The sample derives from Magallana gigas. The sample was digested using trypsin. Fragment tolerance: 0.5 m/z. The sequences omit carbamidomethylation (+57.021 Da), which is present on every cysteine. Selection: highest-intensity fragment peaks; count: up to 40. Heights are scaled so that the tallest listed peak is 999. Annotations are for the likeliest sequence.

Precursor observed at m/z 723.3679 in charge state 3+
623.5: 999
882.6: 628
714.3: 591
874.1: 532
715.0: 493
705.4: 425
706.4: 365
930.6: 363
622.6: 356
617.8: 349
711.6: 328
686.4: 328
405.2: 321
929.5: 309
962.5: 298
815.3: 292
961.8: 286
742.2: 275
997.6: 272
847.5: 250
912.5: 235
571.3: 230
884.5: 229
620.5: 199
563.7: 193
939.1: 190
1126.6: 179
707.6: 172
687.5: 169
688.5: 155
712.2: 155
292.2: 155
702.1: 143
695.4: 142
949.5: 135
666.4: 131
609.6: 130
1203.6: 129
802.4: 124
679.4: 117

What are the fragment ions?
- 571.3: y_5+
- 686.4: y_6+ +D
- 815.3: y_7+ +E
- 929.5: y_8+ +N
- 882.6: y_16++
- 939.1: y_17++ +I
- 292.2: b_2+ +YQ
- 405.2: b_3+ +I
- 714.3: b_6+ +PPD
- 884.5: b_8+ +AV
- 1126.6: b_10+ +LE
- 563.7: b_10++
- 620.5: b_11++ +L
- 742.2: b_13++ +NE
- 961.8: b_17++
- 912.5: b_16++ or y_8-NH3+
- 997.6: b_9+ or b_18++
- 687.5: y_6+ isotope

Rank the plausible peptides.
YQIPPDAVLELNEDPEVAR (prob. 99%)

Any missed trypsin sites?
No site was missed.

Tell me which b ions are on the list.
b2, b3, b6, b8, b10, b11, b13 and b17.